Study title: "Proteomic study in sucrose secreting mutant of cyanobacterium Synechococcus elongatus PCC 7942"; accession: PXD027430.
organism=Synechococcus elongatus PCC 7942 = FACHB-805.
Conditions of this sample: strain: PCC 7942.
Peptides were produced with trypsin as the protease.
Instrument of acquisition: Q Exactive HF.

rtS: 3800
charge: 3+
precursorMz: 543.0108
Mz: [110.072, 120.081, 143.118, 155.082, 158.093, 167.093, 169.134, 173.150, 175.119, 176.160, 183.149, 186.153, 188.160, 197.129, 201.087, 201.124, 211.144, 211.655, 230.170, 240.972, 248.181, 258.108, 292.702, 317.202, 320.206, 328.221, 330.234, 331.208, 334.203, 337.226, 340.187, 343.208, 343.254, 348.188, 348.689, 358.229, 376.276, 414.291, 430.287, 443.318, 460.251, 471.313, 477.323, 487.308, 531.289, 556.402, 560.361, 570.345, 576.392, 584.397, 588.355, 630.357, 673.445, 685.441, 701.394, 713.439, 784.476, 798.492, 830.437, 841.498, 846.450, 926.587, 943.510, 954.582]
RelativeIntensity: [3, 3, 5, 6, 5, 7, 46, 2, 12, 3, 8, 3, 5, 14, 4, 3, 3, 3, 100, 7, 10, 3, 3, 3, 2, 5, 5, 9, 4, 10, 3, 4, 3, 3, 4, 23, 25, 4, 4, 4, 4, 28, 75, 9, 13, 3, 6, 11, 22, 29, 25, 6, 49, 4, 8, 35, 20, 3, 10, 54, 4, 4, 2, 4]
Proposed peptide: [+229.1629]-QLLEAGIPVTK[+229.1629]
Probability: 99%
Mods: a TMT 6/10/11-plex tag on the N-terminus and a TMT 6/10/11-plex tag on K11
Share of listed intensity explained: 74%
Labelled peaks:
- int. PV-CO, 169.134
- int. IP-CO, 183.149
- int. PV, 197.129
- int. EA, 201.087
- int. VT, 201.124
- int. IP, 211.144
- whole tag, 230.170
- int. EAG, 258.108
- y4-H2O++, 328.221
- a1, 330.234
- y4++, 337.226
- b1, 358.229
- y1, 376.276
- a2, 443.318
- b2, 471.313
- y2, 477.323
- a3, 556.402
- y9-NH3++, 570.345
- y3, 576.392
- b3, 584.397
- y4, 673.445
- a4, 685.441
- b4, 713.439
- b5, 784.476
- b6, 841.498
- a7, 926.587
- b7, 954.582